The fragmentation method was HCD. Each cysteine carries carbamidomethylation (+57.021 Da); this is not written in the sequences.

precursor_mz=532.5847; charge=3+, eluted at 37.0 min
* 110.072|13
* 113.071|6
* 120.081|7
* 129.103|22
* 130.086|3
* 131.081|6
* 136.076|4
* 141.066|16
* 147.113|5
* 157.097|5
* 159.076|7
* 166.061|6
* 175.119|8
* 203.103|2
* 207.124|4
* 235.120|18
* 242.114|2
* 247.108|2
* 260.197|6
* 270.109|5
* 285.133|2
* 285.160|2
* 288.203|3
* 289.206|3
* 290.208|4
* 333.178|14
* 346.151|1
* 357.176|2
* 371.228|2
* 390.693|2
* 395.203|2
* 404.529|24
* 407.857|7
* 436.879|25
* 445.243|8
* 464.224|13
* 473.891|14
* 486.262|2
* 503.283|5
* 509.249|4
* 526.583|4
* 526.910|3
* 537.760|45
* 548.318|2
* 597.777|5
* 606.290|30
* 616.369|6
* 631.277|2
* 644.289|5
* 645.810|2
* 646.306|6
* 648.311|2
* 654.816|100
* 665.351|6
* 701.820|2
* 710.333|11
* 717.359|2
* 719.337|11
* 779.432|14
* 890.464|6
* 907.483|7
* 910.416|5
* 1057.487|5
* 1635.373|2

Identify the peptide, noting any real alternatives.
GTEPHFFDRNYGR
How sure: near certain

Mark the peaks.
- imm H, 110.07
- imm F, 120.08
- a2, 131.08
- imm Y, 136.08
- b2-H2O, 141.07
- b2, 159.08
- y1, 175.12
- PH-CO internal, 207.12
- PH internal, 235.12
- b3-H2O, 270.11
- HF internal, 285.13
- y5(2+), 333.18
- y6(2+), 390.69
- y3, 395.20
- y10(3+), 436.88
- y7(2+), 464.22
- y4, 509.25
- precursor-H2O(3+), 526.58
- precursor-NH3(3+), 526.91
- y8(2+), 537.76
- y9-NH3(2+), 597.78
- y9(2+), 606.29
- y10-H2O(2+), 645.81
- y10-NH3(2+), 646.31
- y10(2+), 654.82
- y5, 665.35
- y11-H2O(2+), 710.33
- y11(2+), 719.34
- y7-NH3, 910.42
- y8-NH3, 1057.49